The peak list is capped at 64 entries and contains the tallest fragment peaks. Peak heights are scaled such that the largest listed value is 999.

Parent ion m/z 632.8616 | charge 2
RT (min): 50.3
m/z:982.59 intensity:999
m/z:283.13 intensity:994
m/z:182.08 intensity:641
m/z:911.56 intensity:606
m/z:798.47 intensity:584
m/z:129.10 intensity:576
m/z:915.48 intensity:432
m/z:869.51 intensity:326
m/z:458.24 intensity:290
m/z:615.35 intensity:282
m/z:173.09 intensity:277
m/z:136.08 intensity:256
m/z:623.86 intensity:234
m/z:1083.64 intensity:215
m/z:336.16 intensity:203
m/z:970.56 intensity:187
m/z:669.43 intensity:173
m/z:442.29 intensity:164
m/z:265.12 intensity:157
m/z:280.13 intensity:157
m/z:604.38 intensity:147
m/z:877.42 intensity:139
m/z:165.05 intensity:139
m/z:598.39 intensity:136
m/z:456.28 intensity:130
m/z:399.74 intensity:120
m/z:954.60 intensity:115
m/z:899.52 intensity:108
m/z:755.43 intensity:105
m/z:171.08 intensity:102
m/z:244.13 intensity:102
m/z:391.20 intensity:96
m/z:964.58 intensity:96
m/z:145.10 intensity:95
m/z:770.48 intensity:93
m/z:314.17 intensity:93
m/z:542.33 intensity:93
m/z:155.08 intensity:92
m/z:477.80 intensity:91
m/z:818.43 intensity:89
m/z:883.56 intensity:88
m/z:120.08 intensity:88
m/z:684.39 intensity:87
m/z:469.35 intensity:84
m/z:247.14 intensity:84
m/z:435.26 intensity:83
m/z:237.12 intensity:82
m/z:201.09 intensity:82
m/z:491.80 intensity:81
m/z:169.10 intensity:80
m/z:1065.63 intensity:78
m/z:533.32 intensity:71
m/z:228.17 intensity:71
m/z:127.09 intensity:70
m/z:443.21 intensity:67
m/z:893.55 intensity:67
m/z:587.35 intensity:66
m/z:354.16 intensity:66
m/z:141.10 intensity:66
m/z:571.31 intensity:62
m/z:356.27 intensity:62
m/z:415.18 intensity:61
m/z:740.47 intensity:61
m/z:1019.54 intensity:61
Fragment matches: {"182.08": "y1", "283.13": "y2", "354.16": "y3", "228.17": "b2", "356.27": "b3", "469.35": "b4", "598.39": "b5", "669.43": "b6", "798.47": "b7", "399.74": "b7++", "911.56": "b8", "456.28": "b8++", "982.59": "b9", "491.80": "b9++", "1083.64": "b10", "542.33": "b10++", "265.12": "y2-H2O", "336.16": "y3-H2O", "1019.54": "y9-H2O", "893.55": "b8-H2O", "964.58": "b9-H2O", "1065.63": "b10-H2O", "533.32": "b10-H2O++", "770.48": "a7", "883.56": "a8", "954.60": "a9", "623.86": "precursor-H2O++", "145.10": "int(AT-CO)", "155.08": "int(AT-H2O)", "173.09": "int(AT)", "201.09": "int(EA)", "314.17": "int(LEA)", "443.21": "int(LEAE)", "136.08": "imm. Y"}
Leading candidate: KVKLEAEIATY
Assignment confidence: high, 99%
PTMs: none; Theoretical neutral mass: 1263.7075 Da; Precursor error: +0.9 ppm; Explained intensity: 62%; Cleavages seen: 9 of 10; Taxon: Homo sapiens

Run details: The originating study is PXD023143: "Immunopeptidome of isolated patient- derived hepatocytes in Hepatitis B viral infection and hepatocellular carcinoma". The analysed material came from Homo sapiens. Sample conditions: extract: HLA-I bound peptides (immunoprecipitation). Protease digestion: not performed. Acquisition: HCD on Orbitrap Fusion Lumos.